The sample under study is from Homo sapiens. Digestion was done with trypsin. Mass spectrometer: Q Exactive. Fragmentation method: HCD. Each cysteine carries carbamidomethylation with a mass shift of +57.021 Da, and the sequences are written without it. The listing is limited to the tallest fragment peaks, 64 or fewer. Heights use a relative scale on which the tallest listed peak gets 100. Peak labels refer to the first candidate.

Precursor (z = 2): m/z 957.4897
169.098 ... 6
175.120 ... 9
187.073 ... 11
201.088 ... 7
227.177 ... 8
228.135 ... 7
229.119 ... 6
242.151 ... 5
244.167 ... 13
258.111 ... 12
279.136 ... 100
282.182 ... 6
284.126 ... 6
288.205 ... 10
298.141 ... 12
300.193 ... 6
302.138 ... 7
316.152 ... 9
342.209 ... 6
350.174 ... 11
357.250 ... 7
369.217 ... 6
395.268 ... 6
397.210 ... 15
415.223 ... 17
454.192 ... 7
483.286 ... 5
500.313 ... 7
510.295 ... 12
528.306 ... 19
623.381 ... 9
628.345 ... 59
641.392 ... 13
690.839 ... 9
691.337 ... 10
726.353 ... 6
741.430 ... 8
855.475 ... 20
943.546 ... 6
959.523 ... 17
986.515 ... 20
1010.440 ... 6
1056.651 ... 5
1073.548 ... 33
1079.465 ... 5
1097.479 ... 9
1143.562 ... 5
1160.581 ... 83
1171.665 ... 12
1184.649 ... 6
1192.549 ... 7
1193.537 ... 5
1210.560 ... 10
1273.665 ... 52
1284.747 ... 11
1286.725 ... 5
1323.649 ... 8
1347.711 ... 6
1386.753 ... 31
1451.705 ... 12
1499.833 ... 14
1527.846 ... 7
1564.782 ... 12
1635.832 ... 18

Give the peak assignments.
* 279.14 = y2
* 350.17 = y3
* 228.14 = b2
* 1010.44 = b9
* 1097.48 = b10
* 1210.56 = b11
* 1323.65 = b12
* 690.84 = b13 2+
* 1451.71 = b14
* 726.35 = b14 2+
* 1564.78 = b15
* 1635.83 = b16
* 1079.47 = b10-H2O
* 1192.55 = b11-H2O
* 1193.54 = b11-NH3
* 242.15 = int LGA
* 282.18 = int LAP
* 298.14 = int DSI-H2O
* 316.15 = int DSI
* 691.34 = b13 2+ 13C

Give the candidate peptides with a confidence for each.
NLNPHSTMDSILGALAPY, probable

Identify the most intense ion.
Identity of m/z 279.136: y2 - the last 2 residues (PY), charge 1+.

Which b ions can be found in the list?
b2, b9, b10, b11, b12, b13, b14, b15 and b16.